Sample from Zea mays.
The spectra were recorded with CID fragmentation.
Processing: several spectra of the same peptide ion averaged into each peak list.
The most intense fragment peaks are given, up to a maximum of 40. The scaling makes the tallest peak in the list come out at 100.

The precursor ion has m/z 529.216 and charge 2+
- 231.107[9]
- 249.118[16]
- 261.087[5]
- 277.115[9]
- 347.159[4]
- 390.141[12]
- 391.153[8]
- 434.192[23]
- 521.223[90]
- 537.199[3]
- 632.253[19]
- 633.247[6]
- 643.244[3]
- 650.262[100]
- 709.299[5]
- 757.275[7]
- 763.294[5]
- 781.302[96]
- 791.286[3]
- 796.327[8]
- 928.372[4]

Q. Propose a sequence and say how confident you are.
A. EFMESSDGR
Est. probability: 99%
Lower-ranked matches: none

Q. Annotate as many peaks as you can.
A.
y3 +DGR 347.159
y4 +S 434.192
y5 +S 521.223
y6 +E 650.262
y7 +M 781.302
y7++ 391.153
y8 +F 928.372
b2 +EF 277.115
b4 +ME 537.199
y6-H2O 632.253
y6-NH3 633.247
y7-H2O 763.294
b3-H2O 390.141
a2 249.118
int ME 261.087

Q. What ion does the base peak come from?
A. m/z 650.262 represents y6, namely the last 6 residues (ESSDGR), charge 1+.

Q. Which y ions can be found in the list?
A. y3, y4, y5, y6, y7 and y8.